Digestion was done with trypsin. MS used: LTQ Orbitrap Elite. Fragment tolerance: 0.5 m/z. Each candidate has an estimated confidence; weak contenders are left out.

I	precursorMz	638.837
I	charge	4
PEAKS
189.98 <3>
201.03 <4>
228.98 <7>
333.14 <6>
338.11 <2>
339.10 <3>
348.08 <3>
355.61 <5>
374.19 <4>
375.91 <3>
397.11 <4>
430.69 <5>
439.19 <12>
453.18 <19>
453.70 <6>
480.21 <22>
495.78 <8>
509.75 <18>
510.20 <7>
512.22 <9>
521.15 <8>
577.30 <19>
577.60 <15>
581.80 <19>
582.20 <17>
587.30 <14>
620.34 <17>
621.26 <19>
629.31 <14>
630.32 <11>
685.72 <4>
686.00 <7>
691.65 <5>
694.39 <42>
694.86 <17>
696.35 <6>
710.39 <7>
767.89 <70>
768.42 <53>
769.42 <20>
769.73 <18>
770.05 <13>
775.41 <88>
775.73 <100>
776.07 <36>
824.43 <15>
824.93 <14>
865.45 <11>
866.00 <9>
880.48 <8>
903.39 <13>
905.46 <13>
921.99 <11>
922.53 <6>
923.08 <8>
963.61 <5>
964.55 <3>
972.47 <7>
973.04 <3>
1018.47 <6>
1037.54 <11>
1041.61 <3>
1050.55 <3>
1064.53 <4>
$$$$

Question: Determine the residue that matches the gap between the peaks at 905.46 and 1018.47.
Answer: That is a gap of 113.01, so it matches leucine or isoleucine (L/I) (residue mass 113.08).

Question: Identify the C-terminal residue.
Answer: It is arginine (R).

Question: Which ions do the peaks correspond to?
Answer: 333.14 y3+ +TGR; 480.21 y4+ +F; 710.39 y6+ +TE; 880.48 y8+ +GI; 587.30 y11++ +GHV; 694.39 y13++ +TI; 767.89 y14++ +F; 824.43 y15++ +L; 621.26 y17+++ +NV; 775.73 y21+++; 228.98 b2+ +ID; 905.46 b8+; 453.18 b8++; 1018.47 b9+ +L; 509.75 b9++; 201.03 a2+; 921.99 b17++ or y17-H2O++

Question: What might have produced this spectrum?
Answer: IDPQHTNVLFTIGHVGITEFTGR
Confidence: near certain, 99%
Next best: none

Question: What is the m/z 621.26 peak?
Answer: m/z 621.26: y17+++, the last 17 residues (NVLFTIGHVGITEFTGR), charge 3+.

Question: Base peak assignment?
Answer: The signal at m/z 775.73 corresponds to y21+++, namely the last 21 residues (PQHTNVLFTIGHVGITEFTGR), charge 3+.

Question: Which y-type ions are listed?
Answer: y3, y4, y6, y8, y11, y13, y14, y15, y17 and y21.